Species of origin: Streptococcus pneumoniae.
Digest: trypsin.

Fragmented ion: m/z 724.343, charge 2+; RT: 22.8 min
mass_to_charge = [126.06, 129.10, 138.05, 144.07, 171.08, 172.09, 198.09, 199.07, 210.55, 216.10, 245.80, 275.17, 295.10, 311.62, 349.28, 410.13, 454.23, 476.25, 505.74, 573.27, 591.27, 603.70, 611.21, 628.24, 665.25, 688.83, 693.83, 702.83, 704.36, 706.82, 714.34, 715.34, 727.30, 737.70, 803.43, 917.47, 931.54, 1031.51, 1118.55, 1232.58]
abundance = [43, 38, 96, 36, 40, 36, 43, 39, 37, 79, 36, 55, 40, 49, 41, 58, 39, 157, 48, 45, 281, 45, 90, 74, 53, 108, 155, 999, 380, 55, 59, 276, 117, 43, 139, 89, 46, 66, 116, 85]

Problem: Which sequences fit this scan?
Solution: QSNSNNVIDSNQK
Posterior probability: 99%

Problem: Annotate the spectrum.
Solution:
y2: 275.17
y4: 476.25
y5: 591.27
y6: 704.36
y7: 803.43
y8: 917.47
y9: 1031.51
y10: 1118.55
y11: 1232.58
b2: 216.10
y1-H2O: 129.10
y5-H2O: 573.27
b2-H2O: 198.09
b2-NH3: 199.07
b6-NH3: 628.24
b7-NH3: 727.30
precursor-H2O^2+: 715.34